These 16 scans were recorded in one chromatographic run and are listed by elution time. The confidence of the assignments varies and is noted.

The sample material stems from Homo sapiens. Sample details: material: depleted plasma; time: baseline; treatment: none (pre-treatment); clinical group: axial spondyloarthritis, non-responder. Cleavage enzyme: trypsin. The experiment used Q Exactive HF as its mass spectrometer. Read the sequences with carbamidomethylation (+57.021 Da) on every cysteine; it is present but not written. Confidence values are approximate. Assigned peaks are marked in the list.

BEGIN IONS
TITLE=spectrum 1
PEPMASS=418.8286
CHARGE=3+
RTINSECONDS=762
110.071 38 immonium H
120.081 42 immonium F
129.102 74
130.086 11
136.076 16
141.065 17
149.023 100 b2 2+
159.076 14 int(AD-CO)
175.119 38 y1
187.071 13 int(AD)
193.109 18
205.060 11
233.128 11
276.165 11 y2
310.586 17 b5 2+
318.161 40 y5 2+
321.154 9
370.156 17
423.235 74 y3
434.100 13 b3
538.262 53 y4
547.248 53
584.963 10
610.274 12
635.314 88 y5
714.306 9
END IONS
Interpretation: DKHADPDFTR and an iron(III) ion in place of three protons (+52.911 Da), position not fixed by the fragments (confidence 0.90)
Protein match: Inter-alpha-trypsin inhibitor heavy chain H2 (ITIH2, P19823)
Observed mass: 1253.464 Da

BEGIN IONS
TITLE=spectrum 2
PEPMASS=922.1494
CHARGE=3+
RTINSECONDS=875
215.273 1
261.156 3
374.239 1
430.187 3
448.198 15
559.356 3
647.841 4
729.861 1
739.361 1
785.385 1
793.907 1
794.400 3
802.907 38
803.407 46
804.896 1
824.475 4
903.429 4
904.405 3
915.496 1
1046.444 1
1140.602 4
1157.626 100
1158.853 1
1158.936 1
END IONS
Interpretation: unidentified
Observed mass: 2763.426 Da

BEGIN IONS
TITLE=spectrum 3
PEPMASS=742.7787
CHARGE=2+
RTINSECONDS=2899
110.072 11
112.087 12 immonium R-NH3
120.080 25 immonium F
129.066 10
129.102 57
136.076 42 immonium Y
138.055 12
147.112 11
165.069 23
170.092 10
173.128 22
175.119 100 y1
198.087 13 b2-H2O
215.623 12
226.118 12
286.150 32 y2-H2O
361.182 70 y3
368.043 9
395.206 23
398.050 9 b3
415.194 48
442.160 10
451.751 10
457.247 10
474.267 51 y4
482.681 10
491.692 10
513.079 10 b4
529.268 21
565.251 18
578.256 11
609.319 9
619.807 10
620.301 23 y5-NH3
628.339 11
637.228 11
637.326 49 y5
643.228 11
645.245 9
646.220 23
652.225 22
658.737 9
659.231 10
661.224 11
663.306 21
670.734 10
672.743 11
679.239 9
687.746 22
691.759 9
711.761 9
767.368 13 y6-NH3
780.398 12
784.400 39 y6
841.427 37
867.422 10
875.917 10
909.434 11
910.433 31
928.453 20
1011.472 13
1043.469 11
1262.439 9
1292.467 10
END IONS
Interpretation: QSEDSTFYLGER with an iron(III) ion in place of three protons (+52.911 Da) (unlocalised) (confidence 0.90)
Protein match: Ceruloplasmin (CP, P00450)
Observed mass: 1483.543 Da

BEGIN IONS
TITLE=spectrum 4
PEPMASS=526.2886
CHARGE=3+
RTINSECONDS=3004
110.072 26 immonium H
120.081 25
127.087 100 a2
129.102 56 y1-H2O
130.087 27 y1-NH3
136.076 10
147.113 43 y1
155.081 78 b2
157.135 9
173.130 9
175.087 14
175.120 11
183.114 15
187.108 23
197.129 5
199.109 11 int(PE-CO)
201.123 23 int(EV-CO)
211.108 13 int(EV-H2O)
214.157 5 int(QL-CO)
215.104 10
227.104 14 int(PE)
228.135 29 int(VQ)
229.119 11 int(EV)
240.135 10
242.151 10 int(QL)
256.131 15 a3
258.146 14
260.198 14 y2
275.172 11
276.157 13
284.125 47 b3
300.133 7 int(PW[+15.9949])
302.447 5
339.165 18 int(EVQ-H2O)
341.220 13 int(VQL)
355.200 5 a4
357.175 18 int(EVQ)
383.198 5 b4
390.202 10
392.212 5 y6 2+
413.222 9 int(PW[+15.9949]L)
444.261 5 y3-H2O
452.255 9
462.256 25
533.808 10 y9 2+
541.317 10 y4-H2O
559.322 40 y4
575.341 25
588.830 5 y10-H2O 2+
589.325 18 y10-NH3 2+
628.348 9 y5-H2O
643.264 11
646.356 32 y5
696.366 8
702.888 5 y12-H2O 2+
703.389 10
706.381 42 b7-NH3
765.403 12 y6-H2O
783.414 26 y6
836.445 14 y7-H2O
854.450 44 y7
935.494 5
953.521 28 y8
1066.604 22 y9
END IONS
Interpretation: GPEVQLVAHSPW[+15.9949]LK (confidence 0.70)
Observed mass: 1575.844 Da

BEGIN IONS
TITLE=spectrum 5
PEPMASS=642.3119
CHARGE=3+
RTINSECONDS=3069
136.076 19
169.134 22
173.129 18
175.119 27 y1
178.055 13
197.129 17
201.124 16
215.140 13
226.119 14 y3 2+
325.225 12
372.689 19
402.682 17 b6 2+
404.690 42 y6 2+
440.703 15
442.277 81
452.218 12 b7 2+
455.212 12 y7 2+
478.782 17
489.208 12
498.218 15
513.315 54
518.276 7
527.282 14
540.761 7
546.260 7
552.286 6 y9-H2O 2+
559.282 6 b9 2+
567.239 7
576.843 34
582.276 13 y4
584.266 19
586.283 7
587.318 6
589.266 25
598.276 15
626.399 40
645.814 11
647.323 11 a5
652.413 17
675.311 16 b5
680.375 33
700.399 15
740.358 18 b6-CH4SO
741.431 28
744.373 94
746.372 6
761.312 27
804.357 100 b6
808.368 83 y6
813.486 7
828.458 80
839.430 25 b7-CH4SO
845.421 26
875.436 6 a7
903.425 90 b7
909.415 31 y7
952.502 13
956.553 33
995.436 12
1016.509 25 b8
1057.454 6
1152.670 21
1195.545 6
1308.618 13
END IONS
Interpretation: M[+15.9949]REIEEVLTPEMLM[+31.9898]R (confidence 0.50) or M[+15.9949]REIEEVLTPEM[+31.9898]LMR (confidence 0.40)
The site of the modification is ambiguous.
Protein match: Kallistatin (SERPINA4, P29622)
Observed mass: 1923.914 Da

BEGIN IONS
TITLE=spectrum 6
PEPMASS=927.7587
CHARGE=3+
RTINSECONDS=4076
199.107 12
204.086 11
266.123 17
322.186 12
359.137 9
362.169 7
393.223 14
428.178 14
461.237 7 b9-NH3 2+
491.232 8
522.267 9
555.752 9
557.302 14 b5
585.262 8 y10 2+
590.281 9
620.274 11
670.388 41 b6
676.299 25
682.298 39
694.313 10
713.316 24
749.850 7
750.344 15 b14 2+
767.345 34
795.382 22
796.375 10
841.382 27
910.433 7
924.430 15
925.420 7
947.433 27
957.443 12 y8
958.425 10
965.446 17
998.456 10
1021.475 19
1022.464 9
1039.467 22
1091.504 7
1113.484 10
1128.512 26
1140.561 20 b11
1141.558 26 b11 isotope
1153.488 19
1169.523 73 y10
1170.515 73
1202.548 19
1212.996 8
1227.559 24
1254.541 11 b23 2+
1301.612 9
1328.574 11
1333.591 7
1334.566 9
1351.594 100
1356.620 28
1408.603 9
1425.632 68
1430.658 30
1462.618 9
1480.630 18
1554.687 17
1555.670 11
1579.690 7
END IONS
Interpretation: GRTLEIPGNSDPN[+0.9840]M[+15.9949]IPDGDFNSYVR (confidence 0.30) or GRTLEIPGNSDPNM[+15.9949]IPDGDFNSYVR selected as M+1 (confidence 0.20) or GRTLEIPGN[+0.9840]SDPNM[+15.9949]IPDGDFNSYVR (confidence 0.20) or GRTLEIPGNSDPNM[+15.9949]IPDGDFN[+0.9840]SYVR (confidence 0.10)
Observed mass: 2780.254 Da

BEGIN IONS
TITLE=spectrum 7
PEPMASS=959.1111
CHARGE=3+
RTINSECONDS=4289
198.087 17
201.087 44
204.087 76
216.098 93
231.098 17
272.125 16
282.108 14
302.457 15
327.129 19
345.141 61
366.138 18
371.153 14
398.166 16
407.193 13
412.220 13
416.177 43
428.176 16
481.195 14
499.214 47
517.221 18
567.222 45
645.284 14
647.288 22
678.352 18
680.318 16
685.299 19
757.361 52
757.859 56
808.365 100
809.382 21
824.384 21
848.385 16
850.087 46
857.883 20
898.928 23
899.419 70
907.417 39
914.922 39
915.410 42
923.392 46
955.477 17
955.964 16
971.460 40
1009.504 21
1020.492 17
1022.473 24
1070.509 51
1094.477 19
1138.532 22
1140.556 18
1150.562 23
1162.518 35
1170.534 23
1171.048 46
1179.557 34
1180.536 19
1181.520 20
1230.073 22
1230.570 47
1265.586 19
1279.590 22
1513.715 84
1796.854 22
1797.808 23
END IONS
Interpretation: not identified
Observed mass: 2874.311 Da

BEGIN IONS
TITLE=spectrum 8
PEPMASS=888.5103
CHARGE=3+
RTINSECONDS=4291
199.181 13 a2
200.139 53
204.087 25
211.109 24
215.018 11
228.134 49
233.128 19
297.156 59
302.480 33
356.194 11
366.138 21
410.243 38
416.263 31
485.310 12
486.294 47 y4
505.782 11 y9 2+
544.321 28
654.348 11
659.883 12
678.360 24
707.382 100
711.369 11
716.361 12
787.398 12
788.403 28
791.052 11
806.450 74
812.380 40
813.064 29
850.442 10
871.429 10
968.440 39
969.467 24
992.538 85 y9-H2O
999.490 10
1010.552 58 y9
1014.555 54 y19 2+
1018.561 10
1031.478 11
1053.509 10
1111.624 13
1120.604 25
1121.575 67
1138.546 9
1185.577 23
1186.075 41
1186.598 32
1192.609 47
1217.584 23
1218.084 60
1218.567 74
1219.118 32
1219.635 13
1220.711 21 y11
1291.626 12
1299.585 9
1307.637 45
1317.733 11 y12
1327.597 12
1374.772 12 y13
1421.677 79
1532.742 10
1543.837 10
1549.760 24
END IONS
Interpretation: LLPAQLPAEKEVGPPLPQEAVPLQ[+0.9840]K (confidence 0.60) or LLPAQLPAEKEVGPPLPQ[+0.9840]EAVPLQK (confidence 0.15)
The site of the modification is ambiguous.
Observed mass: 2662.509 Da

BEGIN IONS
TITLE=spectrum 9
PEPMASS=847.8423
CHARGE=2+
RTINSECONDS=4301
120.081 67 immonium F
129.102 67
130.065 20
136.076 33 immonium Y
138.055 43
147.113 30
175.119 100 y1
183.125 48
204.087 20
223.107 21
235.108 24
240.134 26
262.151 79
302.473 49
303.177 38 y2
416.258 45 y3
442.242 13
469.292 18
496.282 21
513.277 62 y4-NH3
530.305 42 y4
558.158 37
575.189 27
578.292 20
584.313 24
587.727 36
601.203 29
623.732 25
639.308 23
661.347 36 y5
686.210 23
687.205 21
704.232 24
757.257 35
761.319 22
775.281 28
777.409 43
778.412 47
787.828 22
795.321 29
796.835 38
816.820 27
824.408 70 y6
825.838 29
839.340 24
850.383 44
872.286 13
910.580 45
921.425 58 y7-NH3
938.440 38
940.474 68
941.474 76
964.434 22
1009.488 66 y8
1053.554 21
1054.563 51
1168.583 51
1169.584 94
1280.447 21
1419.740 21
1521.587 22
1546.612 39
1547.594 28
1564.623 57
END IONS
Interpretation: AGDFLEANYMNLQR + an iron(III) ion in place of three protons (+52.911 Da) (site open) (confidence 0.90)
Protein match: Complement C3 (C3, P01024)
Observed mass: 1693.670 Da

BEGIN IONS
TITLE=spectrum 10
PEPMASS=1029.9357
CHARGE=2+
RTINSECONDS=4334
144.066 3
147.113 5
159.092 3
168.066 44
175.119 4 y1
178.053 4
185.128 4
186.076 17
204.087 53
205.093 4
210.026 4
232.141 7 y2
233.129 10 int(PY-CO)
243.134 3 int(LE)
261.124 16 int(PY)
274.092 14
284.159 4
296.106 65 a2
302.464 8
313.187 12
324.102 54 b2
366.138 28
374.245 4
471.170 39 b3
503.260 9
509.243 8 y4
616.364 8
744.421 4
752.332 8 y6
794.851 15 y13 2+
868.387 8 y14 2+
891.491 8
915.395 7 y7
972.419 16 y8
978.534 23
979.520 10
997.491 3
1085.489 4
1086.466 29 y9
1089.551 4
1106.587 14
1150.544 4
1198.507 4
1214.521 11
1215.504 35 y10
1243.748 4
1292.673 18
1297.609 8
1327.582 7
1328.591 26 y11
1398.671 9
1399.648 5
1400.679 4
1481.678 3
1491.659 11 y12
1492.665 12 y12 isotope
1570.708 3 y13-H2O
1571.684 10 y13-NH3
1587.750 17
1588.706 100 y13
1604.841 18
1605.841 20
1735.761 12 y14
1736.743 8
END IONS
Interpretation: CYFPYLENGYNQ[+0.9840]NYGR (confidence 0.70) or CYFPYLENGYN[+0.9840]QNYGR (confidence 0.25)
The site of the modification is ambiguous.
Observed mass: 2057.857 Da

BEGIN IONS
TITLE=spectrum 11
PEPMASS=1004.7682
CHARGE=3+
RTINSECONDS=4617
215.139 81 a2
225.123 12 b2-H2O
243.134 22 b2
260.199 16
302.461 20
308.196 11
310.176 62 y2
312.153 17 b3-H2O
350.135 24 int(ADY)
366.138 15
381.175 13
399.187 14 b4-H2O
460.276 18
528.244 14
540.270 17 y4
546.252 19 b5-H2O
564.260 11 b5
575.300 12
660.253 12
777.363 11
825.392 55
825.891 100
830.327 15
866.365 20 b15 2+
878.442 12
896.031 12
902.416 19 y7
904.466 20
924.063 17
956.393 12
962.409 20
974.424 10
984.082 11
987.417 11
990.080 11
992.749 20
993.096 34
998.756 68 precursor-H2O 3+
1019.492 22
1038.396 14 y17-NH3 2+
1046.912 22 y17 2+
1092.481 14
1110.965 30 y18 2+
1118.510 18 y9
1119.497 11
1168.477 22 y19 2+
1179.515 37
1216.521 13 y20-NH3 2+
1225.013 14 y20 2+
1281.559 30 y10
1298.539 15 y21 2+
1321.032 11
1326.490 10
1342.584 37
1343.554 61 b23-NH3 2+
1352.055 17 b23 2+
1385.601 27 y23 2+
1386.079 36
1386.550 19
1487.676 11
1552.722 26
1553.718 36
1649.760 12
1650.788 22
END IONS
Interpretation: ELSSFIDKGQELCADYSENTFTEYK + a potassium ion in place of a proton (+37.956 Da) (site open) (confidence 0.40)
Observed mass: 3011.283 Da

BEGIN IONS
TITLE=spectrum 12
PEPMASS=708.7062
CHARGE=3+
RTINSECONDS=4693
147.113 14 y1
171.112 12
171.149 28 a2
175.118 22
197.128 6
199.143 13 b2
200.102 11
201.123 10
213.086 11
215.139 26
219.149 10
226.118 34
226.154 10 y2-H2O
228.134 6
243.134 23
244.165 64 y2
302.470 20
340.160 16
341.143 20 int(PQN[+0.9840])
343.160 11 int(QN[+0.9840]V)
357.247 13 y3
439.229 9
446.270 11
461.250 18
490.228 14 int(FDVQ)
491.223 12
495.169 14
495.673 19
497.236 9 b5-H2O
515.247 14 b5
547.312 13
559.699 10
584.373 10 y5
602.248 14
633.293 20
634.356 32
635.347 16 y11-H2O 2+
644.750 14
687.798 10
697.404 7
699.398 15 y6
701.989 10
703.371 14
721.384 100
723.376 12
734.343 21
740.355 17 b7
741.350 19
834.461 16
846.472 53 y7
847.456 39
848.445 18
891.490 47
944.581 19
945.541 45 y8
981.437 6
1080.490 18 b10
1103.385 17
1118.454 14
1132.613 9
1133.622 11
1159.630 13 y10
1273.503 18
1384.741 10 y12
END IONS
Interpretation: VVNN[+0.9840]SPQPQN[+0.9840]VVFDVQIPK (confidence 0.45) or VVN[+0.9840]NSPQPQN[+0.9840]VVFDVQIPK (confidence 0.45)
The site of the modification is ambiguous.
Protein match: Inter-alpha-trypsin inhibitor heavy chain H2 (ITIH2, P19823)
Observed mass: 2123.097 Da

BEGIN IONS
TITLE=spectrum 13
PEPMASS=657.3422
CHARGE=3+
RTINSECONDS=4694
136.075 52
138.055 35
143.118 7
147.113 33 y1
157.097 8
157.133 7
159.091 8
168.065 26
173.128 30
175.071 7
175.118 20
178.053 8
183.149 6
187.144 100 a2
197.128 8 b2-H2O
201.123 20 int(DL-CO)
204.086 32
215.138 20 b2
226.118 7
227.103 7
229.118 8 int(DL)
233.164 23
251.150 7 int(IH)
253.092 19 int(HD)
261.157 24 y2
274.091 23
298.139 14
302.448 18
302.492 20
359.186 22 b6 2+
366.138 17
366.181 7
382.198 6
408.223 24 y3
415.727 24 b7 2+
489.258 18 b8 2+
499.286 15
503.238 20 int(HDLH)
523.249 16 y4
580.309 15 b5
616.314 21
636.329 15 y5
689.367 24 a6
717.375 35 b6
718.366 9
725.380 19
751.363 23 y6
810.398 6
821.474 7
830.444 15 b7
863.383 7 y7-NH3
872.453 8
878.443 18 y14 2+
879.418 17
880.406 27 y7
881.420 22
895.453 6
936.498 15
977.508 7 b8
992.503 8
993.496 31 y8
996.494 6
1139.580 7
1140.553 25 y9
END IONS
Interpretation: TIHDLHLFIEN[+0.9840]IDFNK (confidence 0.95)
Backbone bonds with an ion: 12 of 15
Protein match: Apolipoprotein B-100 (APOB, P04114)
Observed mass: 1969.005 Da

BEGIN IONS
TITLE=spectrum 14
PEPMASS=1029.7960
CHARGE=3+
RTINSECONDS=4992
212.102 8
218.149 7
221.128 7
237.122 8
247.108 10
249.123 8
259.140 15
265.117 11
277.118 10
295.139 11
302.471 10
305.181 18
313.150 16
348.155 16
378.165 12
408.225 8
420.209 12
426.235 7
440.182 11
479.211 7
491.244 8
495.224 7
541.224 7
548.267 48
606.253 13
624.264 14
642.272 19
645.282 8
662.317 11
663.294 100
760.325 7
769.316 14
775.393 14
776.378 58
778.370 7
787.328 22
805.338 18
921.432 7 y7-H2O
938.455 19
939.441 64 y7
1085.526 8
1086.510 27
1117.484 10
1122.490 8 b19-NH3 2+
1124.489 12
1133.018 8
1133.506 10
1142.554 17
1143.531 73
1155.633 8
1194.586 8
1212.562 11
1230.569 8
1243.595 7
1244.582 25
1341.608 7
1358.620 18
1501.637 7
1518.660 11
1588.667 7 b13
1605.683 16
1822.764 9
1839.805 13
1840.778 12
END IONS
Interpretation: M[+15.9949]LLYECHPTVCPAGGRCQNQCFSKR selected as M+2 (confidence 0.30) or MLLYECHPTVCP[+15.9949]AGGRCQNQCFSKR selected as M+2 (confidence 0.20)
The site of the modification is ambiguous.
Observed mass: 3086.366 Da (M+2 peak)

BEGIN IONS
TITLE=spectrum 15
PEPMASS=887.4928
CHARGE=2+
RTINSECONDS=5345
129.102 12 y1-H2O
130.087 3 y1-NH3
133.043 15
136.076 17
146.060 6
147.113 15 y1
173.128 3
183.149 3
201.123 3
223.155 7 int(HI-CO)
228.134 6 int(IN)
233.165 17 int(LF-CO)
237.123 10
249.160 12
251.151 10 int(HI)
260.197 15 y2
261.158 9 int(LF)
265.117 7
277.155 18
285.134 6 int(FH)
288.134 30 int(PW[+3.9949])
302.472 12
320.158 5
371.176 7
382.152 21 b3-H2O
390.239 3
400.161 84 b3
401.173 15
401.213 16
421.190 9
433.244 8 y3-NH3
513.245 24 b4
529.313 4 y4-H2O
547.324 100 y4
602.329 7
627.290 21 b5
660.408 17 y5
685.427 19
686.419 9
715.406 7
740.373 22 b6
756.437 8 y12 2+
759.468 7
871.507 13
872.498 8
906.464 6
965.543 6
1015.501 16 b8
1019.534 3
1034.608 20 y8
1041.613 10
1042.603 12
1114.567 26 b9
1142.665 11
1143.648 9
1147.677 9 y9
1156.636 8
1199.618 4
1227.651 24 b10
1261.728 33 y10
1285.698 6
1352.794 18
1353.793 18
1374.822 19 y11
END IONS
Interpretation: DFHINLFQVLPW[+3.9949]LK (confidence 0.90)
Backbone bonds with an ion: 10 of 13
Protein match: Complement factor B (CFB, P00751)
Observed mass: 1772.971 Da

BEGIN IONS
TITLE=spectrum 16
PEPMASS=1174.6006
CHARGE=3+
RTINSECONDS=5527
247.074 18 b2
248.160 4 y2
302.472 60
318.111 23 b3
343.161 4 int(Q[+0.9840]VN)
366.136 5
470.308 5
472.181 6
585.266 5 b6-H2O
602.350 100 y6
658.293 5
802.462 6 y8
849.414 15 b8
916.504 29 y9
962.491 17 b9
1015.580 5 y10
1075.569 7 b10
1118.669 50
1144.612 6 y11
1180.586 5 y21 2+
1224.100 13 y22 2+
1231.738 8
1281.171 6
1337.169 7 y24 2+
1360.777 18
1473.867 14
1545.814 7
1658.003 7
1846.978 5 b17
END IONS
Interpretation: DMALTAFVLISLQEAKDICEEQ[+0.9840]VNSLPGSITK (confidence 0.65) or DMALTAFVLISLQ[+0.9840]EAKDICEEQVNSLPGSITK (confidence 0.15)
The site of the modification is ambiguous.
Protein match: Complement C3 (C3, P01024)
Observed mass: 3520.780 Da